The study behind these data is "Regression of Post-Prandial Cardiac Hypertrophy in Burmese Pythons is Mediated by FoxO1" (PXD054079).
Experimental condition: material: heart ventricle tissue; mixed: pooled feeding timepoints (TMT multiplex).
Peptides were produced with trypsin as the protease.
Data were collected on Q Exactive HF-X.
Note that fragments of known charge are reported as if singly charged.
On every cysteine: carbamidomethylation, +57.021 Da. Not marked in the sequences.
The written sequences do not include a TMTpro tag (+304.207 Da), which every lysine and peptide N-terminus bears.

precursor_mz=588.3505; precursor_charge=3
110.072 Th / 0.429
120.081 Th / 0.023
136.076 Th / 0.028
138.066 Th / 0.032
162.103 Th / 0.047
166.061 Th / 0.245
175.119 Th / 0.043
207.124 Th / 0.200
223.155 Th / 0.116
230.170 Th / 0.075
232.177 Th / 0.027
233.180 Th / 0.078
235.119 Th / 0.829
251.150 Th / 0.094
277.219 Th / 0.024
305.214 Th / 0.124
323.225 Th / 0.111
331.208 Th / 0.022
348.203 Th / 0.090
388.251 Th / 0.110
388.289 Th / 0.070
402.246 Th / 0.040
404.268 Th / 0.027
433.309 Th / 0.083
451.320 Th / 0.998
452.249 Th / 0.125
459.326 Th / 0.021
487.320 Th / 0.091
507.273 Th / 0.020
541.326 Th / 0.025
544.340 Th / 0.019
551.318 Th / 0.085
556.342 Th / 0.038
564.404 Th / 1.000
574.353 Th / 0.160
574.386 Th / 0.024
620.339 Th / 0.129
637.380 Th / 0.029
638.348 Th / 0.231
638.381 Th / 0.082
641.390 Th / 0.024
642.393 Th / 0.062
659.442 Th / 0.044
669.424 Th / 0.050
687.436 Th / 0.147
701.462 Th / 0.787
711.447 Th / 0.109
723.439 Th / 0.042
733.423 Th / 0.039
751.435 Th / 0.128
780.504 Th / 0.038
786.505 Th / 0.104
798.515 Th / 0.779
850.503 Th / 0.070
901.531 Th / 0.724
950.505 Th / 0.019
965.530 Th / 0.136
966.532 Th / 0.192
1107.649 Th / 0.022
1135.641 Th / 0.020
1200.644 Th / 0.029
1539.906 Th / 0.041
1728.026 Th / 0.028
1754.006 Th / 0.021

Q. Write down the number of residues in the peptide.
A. The peptide is 10 residues long.

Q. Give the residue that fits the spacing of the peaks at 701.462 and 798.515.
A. The observed gap, 97.053, agrees with the residue mass of proline (P), 97.053.

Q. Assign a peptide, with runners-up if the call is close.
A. M[+15.9949]VSIVDPHIK
Probability correct: 0.99
Could also be: n/a

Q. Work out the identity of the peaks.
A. 110.072 (immonium H), 207.124 (internal-PH-CO), 223.155 (internal-HI-CO), 235.119 (internal-PH), 251.150 (internal-HI), 305.214 (whole tag), 348.203 (internal-PHI), 433.309 (y1-H2O), 451.320 (y1), 452.249 (b1), 487.320 (b2-CH4SO), 551.318 (b2), 564.404 (y2), 574.353 (b3-CH4SO), 620.339 (b3-H2O), 638.348 (b3), 687.436 (b4-CH4SO), 701.462 (y3), 723.439 (a4), 733.423 (b4-H2O), 751.435 (b4), 780.504 (y4-H2O), 786.505 (b5-CH4SO), 798.515 (y4), 850.503 (b5), 901.531 (b6-CH4SO), 965.530 (b6), 1135.641 (b8-CH4SO)

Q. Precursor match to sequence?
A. By calculation the m/z is 588.3509, which means an error of -0.7 ppm.

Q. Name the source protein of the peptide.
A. Neutral alpha-glucosidase AB (GANAB, A0A9F2RC19), residues 424 to 433.

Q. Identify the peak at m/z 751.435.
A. m/z: 751.435 | Ion: b4 | Description: the first 4 residues (MVSI), charge 1+